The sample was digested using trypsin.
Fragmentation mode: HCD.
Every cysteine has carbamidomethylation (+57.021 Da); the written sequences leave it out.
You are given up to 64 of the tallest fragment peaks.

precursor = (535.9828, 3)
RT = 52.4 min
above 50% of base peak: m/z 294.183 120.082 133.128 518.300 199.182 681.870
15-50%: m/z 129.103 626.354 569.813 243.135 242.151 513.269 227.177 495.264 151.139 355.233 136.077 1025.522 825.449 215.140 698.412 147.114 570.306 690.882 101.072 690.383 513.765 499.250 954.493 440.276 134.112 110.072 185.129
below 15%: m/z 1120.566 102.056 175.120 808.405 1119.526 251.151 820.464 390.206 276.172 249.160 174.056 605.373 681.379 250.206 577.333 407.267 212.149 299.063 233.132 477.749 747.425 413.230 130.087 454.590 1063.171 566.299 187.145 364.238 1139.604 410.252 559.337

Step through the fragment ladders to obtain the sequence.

Precursor at m/z 535.9828 and 3+, hence neutral mass 1604.927 Da.

Here is the y series, read from the C-terminus and starting from water plus a proton (19.018):
y1 175.120: +156.102 = R
y3 440.276: +265.156 = perhaps H + K (order unknown)
y4 577.333: +137.057 = H
y6 825.449: +248.116 = perhaps F + T (order unknown)
y7 954.493: +129.044 = E
y8 1025.522: +71.029 = A
Interval from the last y ion to the full peptide (MH+): 580.41 = a gap (residues unknown)

b ladder from the N-terminus, baseline proton = 1.007:
b2 227.177: +226.170 = a gap consistent with L/I + L/I
b3 355.233: +128.056 = Q

Between the cleavages of b 355.233 and y 1025.522, by the precursor mass: 226.19 = a gap consistent with L/I + L/I

From these steps alone: [226.170 Da]Q[226.19 Da]AE[248.116 Da]H[265.156 Da]R.

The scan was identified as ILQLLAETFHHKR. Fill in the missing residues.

- IL: calculated 226.168, observed 226.170
- LL: calculated 226.168, observed 226.19
- TF: calculated 248.116, observed 248.116
- HK: calculated 265.154, observed 265.156
The peptide's calculated mass is 1604.915 Da.

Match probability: 99%
Fragment matches:
101.07  imm. Q
102.06  imm. E
110.07  imm. H
120.08  imm. F
175.12  y1
199.18  a2
227.18  b2
355.23  b3
413.23  y6 2+
440.28  y3
477.75  y7 2+
513.27  y8 2+
569.81  y9 2+
577.33  y4
626.35  y10 2+
681.38  y11-H2O 2+
681.87  y11-NH3 2+
690.38  y11 2+
690.88  y11 2+ isotope
825.45  y6
954.49  y7
1025.52  y8